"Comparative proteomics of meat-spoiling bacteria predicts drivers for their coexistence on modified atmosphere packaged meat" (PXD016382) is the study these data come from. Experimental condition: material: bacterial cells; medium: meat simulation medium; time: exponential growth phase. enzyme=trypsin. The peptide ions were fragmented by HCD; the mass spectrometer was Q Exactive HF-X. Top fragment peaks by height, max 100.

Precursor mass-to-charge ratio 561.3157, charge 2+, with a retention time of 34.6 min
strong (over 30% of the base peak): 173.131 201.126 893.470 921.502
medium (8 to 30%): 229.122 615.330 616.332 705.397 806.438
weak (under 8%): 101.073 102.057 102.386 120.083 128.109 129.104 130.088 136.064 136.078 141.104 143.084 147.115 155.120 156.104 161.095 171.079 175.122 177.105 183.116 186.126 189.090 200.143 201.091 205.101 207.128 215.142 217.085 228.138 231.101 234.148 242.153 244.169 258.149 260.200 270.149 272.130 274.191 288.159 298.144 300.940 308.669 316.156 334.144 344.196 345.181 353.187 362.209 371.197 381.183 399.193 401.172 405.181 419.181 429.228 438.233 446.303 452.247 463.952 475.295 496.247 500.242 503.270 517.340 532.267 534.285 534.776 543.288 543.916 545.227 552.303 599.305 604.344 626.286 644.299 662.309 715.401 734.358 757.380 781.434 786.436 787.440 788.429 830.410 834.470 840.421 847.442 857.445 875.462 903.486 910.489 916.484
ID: TVSETSASVLK (prob. 99%)
Modified residues: none
Formula: C47H84N12O19
Calculated monoisotopic mass: 1120.5976 Da
Precursor error: +17.2 ppm
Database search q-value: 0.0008
Protein match: DUF2479 domain-containing protein (CNY62_01450, A0A1D2KT36)
Protein positions: 233-243
Stretches of unproven order: T1-V2, E4-S6, S8-V9
Peak identities: 201.13 = b2, 173.13 = a2, 921.50 = y9, 129.10 = y1-H2O, 147.12 = y1, 183.12 = b2-H2O, 189.09 = internal TS, 834.47 = y8, 345.18 = internal SASV, 260.20 = y2, 217.09 = internal SE, 130.09 = y1-NH3, 399.19 = b4-H2O, 552.30 = parent-H2O(2+), 288.16 = b3, 161.10 = internal TS-CO, 903.49 = y9-H2O, 446.30 = y4, 171.08 = internal TS-H2O, 102.06 = imm E, 517.34 = y5, 270.15 = b3-H2O, 231.10 = internal ET, 500.24 = b5-H2O, 258.15 = internal ASV, 452.25 = y9-H2O(2+)
Further peaks fit a co-eluting peptide: DLSTTEIQSK [z=2] - 229.12 = b2, 234.15 = y2, 316.16 = b3, 362.21 = y3, 475.30 = y4, 806.44 = y7, 893.47 = y8